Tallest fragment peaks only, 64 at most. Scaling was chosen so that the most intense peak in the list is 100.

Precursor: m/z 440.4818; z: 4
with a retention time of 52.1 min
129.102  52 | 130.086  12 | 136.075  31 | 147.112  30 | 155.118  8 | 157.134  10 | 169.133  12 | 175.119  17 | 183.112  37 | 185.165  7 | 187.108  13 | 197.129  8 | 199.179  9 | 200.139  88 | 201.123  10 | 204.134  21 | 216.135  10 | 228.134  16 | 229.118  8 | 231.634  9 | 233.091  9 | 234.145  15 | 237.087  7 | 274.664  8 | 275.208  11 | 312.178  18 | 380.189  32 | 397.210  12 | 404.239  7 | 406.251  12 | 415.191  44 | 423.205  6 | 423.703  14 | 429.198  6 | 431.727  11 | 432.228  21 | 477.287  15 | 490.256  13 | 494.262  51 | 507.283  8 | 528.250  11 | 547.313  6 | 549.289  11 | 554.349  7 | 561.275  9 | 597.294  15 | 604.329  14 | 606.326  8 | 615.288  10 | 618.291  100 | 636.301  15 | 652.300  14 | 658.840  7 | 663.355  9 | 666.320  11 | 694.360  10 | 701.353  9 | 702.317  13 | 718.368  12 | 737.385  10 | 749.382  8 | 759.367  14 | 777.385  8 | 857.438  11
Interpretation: QVSKPVDVENDAAMKK, 99%
Modifications: none
Elemental formula: C74H127N21O26S
Monoisotopic mass: 1757.8982 Da
Precursor mass error: -0.1 ppm
Bonds covered: 9 of 15
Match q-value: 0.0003
Neutral mass: 1757.898 Da
Stretches of unproven order: Q1-V2, S3-K4, P5-E9
Annotation:
129.102  52 y1-H2O | 130.086  12 y1-NH3 | 136.075  31 unassigned | 147.112  30 y1 | 155.118  8 unassigned | 157.134  10 unassigned | 169.133  12 unassigned | 175.119  17 unassigned | 183.112  37 unassigned | 185.165  7 unassigned | 187.108  13 unassigned | 197.129  8 unassigned | 199.179  9 unassigned | 200.139  88 a2 | 201.123  10 unassigned | 204.134  21 unassigned | 216.135  10 unassigned | 228.134  16 b2 | 229.118  8 unassigned | 231.634  9 unassigned | 233.091  9 unassigned | 234.145  15 unassigned | 237.087  7 unassigned | 274.664  8 y5++ | 275.208  11 y2 | 312.178  18 unassigned | 380.189  32 y7-H2O++ | 397.210  12 unassigned | 404.239  7 unassigned | 406.251  12 y3 | 415.191  44 unassigned | 423.205  6 unassigned | 423.703  14 unassigned | 429.198  6 unassigned | 431.727  11 unassigned | 432.228  21 unassigned | 477.287  15 y4 | 490.256  13 unassigned | 494.262  51 unassigned | 507.283  8 unassigned | 528.250  11 unassigned | 547.313  6 unassigned | 549.289  11 unassigned | 554.349  7 unassigned | 561.275  9 unassigned | 597.294  15 b11-H2O++ | 604.329  14 unassigned | 606.326  8 unassigned | 615.288  10 unassigned | 618.291  100 unassigned | 636.301  15 unassigned | 652.300  14 unassigned | 658.840  7 y12++ | 663.355  9 y6 | 666.320  11 unassigned | 694.360  10 unassigned | 701.353  9 unassigned | 702.317  13 unassigned | 718.368  12 unassigned | 737.385  10 b7-NH3 | 749.382  8 unassigned | 759.367  14 y7-H2O | 777.385  8 y7 | 857.438  11 unassigned

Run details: Conditions of this sample: organism: Saccharomyces cerevisiae. The sample was digested using trypsin. Note that fragmentation was by HCD.